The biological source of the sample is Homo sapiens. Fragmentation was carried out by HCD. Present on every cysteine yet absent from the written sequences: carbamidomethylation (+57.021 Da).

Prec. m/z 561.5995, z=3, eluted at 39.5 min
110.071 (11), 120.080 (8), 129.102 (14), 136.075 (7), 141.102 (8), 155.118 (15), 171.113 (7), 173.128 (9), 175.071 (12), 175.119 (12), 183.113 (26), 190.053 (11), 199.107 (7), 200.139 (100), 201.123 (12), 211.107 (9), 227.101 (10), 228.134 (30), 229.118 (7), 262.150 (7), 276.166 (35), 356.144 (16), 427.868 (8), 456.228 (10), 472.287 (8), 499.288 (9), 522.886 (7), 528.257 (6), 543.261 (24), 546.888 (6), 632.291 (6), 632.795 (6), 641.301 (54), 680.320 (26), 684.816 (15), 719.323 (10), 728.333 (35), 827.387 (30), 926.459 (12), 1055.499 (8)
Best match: NLSSPEEVFHSGHSR (high, 99%)
Precursor mass error: -2.5 ppm
Explained intensity: 79%
Cleavages seen: 11 of 14
Source protein: Early estrogen-induced gene 1 protein (EEIG1, Q5T9C2)
Precursor neutral mass: 1681.777 Da
Order taken from the database: N1-L2, P5-E6, G12-H13
Peaks accounted for:
- 110.071: H immonium
- 120.080: F immonium
- 173.128: internal LS-CO
- 175.071: internal SS
- 175.119: y1
- 183.113: internal LS-H2O
- 199.107: internal PE-CO
- 200.139: a2
- 201.123: internal LS
- 211.107: b2-NH3
- 227.101: internal PE
- 228.134: b2
- 229.118: internal EV
- 262.150: y2
- 356.144: internal PEE
- 456.228: y4
- 528.257: y9^2+
- 543.261: y5
- 632.291: y11-H2O^2+
- 632.795: y11-H2O^2+ M+1
- 641.301: y11^2+
- 680.320: y6
- 684.816: y12^2+
- 719.323: y13-H2O^2+
- 728.333: y13^2+
- 827.387: y7
- 926.459: y8
- 1055.499: y9